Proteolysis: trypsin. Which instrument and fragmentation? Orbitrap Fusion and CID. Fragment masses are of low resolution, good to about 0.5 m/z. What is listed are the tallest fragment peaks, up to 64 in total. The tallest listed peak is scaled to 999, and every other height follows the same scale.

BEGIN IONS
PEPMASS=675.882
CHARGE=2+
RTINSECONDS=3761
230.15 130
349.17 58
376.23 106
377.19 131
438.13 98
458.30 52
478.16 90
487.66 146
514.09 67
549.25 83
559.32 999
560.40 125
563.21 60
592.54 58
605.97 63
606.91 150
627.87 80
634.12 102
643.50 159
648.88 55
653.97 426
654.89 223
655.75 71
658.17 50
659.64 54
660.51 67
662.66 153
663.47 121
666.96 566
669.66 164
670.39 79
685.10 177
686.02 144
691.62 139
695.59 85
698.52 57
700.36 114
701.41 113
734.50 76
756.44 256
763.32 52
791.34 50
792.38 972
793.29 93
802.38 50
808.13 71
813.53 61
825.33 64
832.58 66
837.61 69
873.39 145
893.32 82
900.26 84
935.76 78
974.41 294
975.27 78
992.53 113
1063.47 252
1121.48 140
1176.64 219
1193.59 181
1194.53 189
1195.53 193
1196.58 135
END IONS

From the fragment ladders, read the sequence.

Precursor (2+) at m/z 675.882: neutral mass 1349.749 Da.

The y ions, taken from the C-terminus, build up from water plus a proton (19.018):
y(n) 458.30: +439.28 = a gap of unknown composition
y(n) 559.32: +101.02 = T
y(n) 802.38: +243.06 = a gap that could be D + Q, or E + N, or G + W, or R + S
y(n) 873.39: +71.01 = A
y(n) 974.41: +101.02 = T
From the end of the y ladder to the whole peptide (MH+): 376.35 = F with the terminal +229.16

The b ladder begins at 1.007 (a proton) and is read from the N-terminus:
b1 377.19: +376.18 = F with the terminal +229.16
b2 478.16: +100.97 = T
b3 549.25: +71.09 = A
b5 792.38: +243.13 = a gap that could be D + Q, or E + N, or G + W, or R + S
b6 893.32: +100.94 = T
b7 992.53: +99.21 = V
b8 1063.47: +70.94 = A
b9 1176.64: +113.17 = L/I
Going from the last b ion to the whole peptide (MH+ minus water): 156.11 = R

The steps fix (tmt)-FTA[243.13 Da]TVALR, where a mass stands for residues that they leave open. Any L could be I.

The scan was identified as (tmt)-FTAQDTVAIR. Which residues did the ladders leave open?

- QD: calculated 243.086, observed 243.13
Total: 1349.751 Da calculated, 1349.749 Da from the precursor.

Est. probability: 0.99
Assignments:
- y5, 559.32
- b5, 792.38
- precursor-H2O^2, 666.96
- y9, 974.41
- b8, 1063.47
- b9, 1176.64
- y9^2, 487.66
- y8, 873.39
- b1, 377.19
- y5 M+1, 560.40
- b7, 992.53
- b5 M+1, 793.29
- b2, 478.16
- b3, 549.25
- b6, 893.32
- y9 M+1, 975.27
- a1, 349.17
- y4, 458.30
- y7, 802.38